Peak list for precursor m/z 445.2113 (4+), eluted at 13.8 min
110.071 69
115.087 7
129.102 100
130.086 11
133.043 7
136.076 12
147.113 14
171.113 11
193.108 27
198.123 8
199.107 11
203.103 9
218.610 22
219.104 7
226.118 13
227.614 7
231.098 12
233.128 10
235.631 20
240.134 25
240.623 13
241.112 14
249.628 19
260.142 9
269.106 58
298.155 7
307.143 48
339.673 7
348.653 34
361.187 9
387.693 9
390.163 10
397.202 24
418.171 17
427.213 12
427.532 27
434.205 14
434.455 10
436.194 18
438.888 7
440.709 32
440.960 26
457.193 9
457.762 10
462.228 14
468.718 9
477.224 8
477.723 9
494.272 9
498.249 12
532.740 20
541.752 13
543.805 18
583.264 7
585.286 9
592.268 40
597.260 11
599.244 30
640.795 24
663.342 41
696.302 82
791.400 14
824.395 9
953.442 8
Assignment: HMKTPTEEKPYEC[Carbamidomethyl]K
Match confidence: 0.99
Modifications: carbamidomethylation on C13 | Calculated monoisotopic mass: 1776.8175 Da | Error: -0.8 ppm | Bonds covered: 10 of 13 | Precursor neutral mass: 1776.816 Da | Order not shown by the fragments: H1-M2, T6-E7, Y11-E12
What each peak is: 110.071 (imm H), 129.102 (y1-H2O), 130.086 (y1-NH3), 133.043 (imm C(cam)), 136.076 (imm Y), 147.113 (y1), 199.107 (b3 2+), 203.103 (int. TE-CO), 231.098 (int. TE), 240.623 (b4-H2O 2+), 241.112 (a2), 249.628 (b4 2+), 260.142 (int. MK), 269.106 (b2), 298.155 (b5 2+), 307.143 (y2), 339.673 (b6-H2O 2+), 348.653 (y5 2+), 390.163 (int. PYE), 397.202 (b3), 418.171 (y3-H2O), 427.532 (y10 3+), 440.709 (prec-H2O 4+), 440.960 (prec-NH3 4+), 457.193 (int. PTEE), 468.718 (b8-H2O 2+), 477.224 (y7 2+), 477.723 (b8 2+), 498.249 (b4), 532.740 (y8-H2O 2+), 583.264 (y9-H2O 2+), 585.286 (int. PTEEK), 592.268 (y9 2+), 599.244 (y4), 640.795 (y10 2+), 696.302 (y5), 824.395 (y6), 953.442 (y7)

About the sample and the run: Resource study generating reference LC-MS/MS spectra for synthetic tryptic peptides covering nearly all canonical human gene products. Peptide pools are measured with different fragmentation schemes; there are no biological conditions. Conditions of this sample: run type: standard. Dissociation method: HCD. No biological sample was used; the peptides were synthesised.